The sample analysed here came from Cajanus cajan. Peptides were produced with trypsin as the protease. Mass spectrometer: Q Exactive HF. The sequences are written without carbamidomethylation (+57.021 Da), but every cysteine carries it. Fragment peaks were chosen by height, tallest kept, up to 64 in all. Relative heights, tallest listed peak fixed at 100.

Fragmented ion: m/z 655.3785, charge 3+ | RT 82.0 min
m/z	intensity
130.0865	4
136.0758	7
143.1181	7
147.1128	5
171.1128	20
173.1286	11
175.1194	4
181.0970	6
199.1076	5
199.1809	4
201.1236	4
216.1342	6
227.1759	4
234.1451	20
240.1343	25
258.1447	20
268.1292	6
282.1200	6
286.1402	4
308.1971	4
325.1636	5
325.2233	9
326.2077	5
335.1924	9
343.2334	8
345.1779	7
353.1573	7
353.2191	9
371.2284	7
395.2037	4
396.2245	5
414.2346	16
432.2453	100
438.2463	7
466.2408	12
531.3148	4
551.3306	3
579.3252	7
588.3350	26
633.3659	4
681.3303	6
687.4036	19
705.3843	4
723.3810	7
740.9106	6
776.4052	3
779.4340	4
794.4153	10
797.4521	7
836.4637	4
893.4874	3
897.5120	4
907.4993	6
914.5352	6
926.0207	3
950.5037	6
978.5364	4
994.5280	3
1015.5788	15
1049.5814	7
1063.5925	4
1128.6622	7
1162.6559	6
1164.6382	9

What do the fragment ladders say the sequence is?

The neutral mass calculated from the precursor m/z 655.3785 and charge 3+ is 1963.114 Da.

y ions in order from the C-terminus, measured from water plus a proton (19.018):
y1 147.1128: +128.0950 = K
y2 234.1451: +87.0323 = S
y3 335.1924: +101.0473 = T
y4 432.2453: +97.0529 = P
y5 531.3148: +99.0695 = V
y6 588.3350: +57.0202 = G
y7 687.4036: +99.0686 = V
y9 914.5352: +227.1316 = a gap consistent with A + R, or L/I + N, or Q + V
y10 1015.5788: +101.0436 = T
y11 1128.6622: +113.0834 = L/I
Intact peptide (MH+) less the final y ion: 835.46 = a stretch that the mass alone does not identify

b ladder from the N-terminus, baseline proton = 1.007:
b2 171.1128: +170.1055 = a gap consistent with A + V, or G + L/I
b3 258.1447: +87.0319 = S
b4 371.2284: +113.0837 = L/I
b? 836.4637: +465.2353 = a stretch that the mass alone does not identify
b? 1164.6382: +328.1745 = a stretch that the mass alone does not identify

From b 1164.6382, y 914.5352 and the neutral mass: 114.05 = N
From b 1164.6382, y 687.4036 and the neutral mass: 113.09 = L/I

What the steps support is {170.1055}SL{465.2353}LTNLVGVPTSK; they leave the rest open. L is written for L/I.

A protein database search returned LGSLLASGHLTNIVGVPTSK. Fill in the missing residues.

Gap 170.1055 -> LG (170.106)
Gap 465.2353 -> LASGH (465.234)
The whole peptide comes to 1963.110 Da, against 1963.114 measured.

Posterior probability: 0.99
Ions assigned: 130.0865 [y1-NH3] | 143.1181 [a2] | 147.1128 [y1] | 171.1128 [b2] | 173.1286 [int SL-CO] | 181.0970 [int PT-H2O] | 199.1076 [int PT] | 199.1809 [int LL-CO] | 201.1236 [int SL] | 216.1342 [y2-H2O] | 227.1759 [int LL] | 234.1451 [y2] | 240.1343 [b3-H2O] | 258.1447 [b3] | 268.1292 [int PTS-H2O] | 282.1200 [int SGH] | 286.1402 [int PTS] | 335.1924 [y3] | 343.2334 [a4] | 353.1573 [int ASGH] | 353.2191 [b4-H2O] | 371.2284 [b4] | 395.2037 [int SGHL] | 414.2346 [y4-H2O] | 432.2453 [y4] | 466.2408 [int HLTN] | 531.3148 [y5] | 588.3350 [y6] | 633.3659 [y12++] | 687.4036 [y7] | 705.3843 [y14++] | 740.9106 [y15++] | 797.4521 [y16++] | 836.4637 [b9] | 897.5120 [y18++] | 914.5352 [y9] | 926.0207 [y19++] | 1015.5788 [y10] | 1128.6622 [y11] | 1164.6382 [b12]